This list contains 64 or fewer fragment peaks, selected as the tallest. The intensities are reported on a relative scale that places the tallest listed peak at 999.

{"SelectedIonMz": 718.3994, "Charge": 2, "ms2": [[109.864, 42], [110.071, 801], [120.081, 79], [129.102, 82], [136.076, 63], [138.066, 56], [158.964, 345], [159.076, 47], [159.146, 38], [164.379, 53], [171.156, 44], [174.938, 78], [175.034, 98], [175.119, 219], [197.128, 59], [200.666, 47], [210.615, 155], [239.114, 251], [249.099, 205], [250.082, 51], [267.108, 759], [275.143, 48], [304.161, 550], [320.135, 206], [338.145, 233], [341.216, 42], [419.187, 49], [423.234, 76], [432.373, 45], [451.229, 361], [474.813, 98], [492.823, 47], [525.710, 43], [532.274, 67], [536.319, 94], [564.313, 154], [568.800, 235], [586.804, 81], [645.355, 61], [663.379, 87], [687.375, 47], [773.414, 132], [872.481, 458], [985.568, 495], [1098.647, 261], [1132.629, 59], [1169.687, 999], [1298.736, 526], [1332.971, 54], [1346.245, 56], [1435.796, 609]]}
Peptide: HEALIVQLLDER
Reliability: very strong
Intensity explained: 79%; Bonds covered: 11 of 11; Species: Candidatus Nitrosocaldus
What each peak is:
y10 1169.69
H immonium 110.07
b2 267.11
p 1435.80
y2 304.16
y11 1298.74
y8 985.57
y7 872.48
b4 451.23
y9 1098.65
a2 239.11
b3 338.15
y1 175.12
b3-H2O 320.14
b2-H2O 249.10
b5 564.31
y6 773.41
a5 536.32
b6 663.38
a4 423.23
y4 532.27
y5 645.36
b10 1132.63
y3 419.19
int(IVQ) 341.22

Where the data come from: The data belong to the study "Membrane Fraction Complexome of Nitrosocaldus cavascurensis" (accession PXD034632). The sample material stems from Candidatus Nitrosocaldus cavascurensis. The sample: material: cell membrane fraction; medium: freshwater medium with 1 mM ammonium chloride and 1 mM pyruvate; setting: bioreactor batch culture at 68 °C, pH 7.0; extract: n-dodecyl-beta-D-maltoside solubilized membrane proteins, blue-native PAGE gel bands. Enzymatic digestion was performed using trypsin. The spectra were recorded on Q Exactive HF. Processing: isotope clusters collapsed and converted to charge 1; other peaks left as measured.